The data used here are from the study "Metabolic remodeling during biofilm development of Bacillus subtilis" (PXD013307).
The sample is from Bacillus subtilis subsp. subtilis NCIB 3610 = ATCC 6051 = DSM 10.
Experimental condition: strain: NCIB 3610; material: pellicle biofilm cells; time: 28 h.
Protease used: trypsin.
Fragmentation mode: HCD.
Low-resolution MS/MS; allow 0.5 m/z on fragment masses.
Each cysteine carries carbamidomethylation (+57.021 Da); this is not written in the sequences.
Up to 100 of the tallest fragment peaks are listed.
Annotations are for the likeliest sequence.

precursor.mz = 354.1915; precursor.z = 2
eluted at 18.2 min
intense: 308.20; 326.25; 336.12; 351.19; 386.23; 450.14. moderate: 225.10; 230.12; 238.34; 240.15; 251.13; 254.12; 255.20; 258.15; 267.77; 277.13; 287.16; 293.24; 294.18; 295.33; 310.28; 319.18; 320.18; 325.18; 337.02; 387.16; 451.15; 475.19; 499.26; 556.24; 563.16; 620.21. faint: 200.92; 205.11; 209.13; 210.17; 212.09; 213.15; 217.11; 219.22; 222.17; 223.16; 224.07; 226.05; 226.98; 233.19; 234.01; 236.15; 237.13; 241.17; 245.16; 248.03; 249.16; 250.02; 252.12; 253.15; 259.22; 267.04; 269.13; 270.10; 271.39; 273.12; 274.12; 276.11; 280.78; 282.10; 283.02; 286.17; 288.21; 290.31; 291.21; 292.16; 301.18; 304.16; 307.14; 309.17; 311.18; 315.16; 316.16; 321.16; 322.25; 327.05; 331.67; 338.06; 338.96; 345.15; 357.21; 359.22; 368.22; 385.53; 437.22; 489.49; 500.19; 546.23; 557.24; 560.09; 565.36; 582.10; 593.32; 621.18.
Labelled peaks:
a3 230.12
b3-H2O 240.15
b3 258.15
y2-NH3 277.13
y2 294.18
y3 351.19
b4 357.21
y4 450.14
y4+i 451.15
y5 563.16
y6 620.21
y6+i 621.18
Potential peptides:
#1 SGIVGM(ox)K | 98%
Mods: oxidation on M6; Calculated monoisotopic mass: 706.3684 Da; Precursor mass error: +0.1 ppm; From protein: Probable cytosol aminopeptidase (pepA, O32106); Protein positions: 276-282; Organism: Bacillus subtilis